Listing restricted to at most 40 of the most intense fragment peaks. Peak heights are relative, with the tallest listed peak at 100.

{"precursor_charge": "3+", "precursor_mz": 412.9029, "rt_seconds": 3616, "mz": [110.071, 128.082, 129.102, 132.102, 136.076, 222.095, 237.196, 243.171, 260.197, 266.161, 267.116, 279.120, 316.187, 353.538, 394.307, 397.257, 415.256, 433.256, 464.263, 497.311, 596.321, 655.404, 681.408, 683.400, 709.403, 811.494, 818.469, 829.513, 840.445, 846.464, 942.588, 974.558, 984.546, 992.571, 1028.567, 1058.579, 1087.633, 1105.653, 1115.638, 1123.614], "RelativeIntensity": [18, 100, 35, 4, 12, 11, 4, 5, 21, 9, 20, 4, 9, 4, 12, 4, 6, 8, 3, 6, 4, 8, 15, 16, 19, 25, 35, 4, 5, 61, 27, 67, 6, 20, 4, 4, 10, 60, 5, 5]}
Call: MYIRYIHKL (prob. 99%)
PTMs: none
Elemental formula: C59H93N15O12S
Explained intensity: 29%
Backbone bonds with an ion: 6 of 8
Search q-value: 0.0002
Observed mass: 1235.687 Da
Order not shown by the fragments: R4-I6
Peaks accounted for:
- 110.07: H immonium
- 132.10: y1
- 136.08: Y immonium
- 243.17: y2-NH3
- 260.20: y2
- 267.12: a2
- 397.26: y3
- 415.26: y6++
- 433.26: internal YIR
- 596.32: internal YIRY
- 829.51: y6
- 840.45: b6
- 942.59: y7
- 1105.65: y8

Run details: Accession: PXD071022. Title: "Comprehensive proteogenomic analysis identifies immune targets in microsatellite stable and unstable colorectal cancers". Sample from Homo sapiens. Sample conditions: material: primary tumor tissue (large intestine); clinical group: colorectal adenocarcinoma; extract: HLA class I peptides (W6/32 immunoprecipitation). Was there a digestion step? No, the peptides were measured without protease treatment. Acquisition was done on Orbitrap Ascend.